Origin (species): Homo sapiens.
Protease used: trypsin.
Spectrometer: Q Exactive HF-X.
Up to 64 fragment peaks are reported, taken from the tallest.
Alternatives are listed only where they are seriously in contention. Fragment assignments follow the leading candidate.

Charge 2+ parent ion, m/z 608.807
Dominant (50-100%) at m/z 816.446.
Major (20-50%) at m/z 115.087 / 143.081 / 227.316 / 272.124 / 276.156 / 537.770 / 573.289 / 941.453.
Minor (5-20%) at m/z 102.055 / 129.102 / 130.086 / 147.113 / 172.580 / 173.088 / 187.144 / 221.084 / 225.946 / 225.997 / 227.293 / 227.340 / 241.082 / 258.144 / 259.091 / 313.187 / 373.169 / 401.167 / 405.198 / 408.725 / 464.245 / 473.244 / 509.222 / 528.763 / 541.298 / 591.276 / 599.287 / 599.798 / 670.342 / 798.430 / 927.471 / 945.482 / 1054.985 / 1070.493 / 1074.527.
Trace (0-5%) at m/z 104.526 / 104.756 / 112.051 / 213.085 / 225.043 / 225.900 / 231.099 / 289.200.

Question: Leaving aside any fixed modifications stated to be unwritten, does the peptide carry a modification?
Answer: Negative.

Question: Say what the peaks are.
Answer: y1 +K at 147.11, y2 +E at 276.16, y3 +E at 405.20, y7 at 816.45, y7^2 at 408.73, y8 +E at 945.48, y8^2 at 473.24, y9 +E at 1074.53, y9^2 at 537.77, y10^2 +A at 573.29, b2 +AA at 143.08, b3 +E at 272.12, b4 +E at 401.17, b9 at 941.45, b10 +E at 1070.49, y1-H2O at 129.10, y1-NH3 at 130.09, y2-H2O at 258.14, y7-H2O at 798.43, y8-H2O at 927.47, y8-H2O^2 at 464.25, y9-H2O^2 at 528.76, a2 at 115.09, a4 at 373.17, p-H2O^2 at 599.80, int(EE-CO) at 231.10, int(EE-H2O) at 241.08, int(EE) at 259.09, int(PSK) at 313.19, int(PSKVE) at 541.30, int(PSKVEE) at 670.34, immonium E at 102.06

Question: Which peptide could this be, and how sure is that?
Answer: AAEEPSKVEEK
Confidence: very strong

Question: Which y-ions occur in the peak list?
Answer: y1, y2, y3, y7, y8, y9 and y10.

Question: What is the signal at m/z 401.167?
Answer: The peak at m/z 401.167 is assigned to b4, which represents the first 4 residues (AAEE), charge 1+.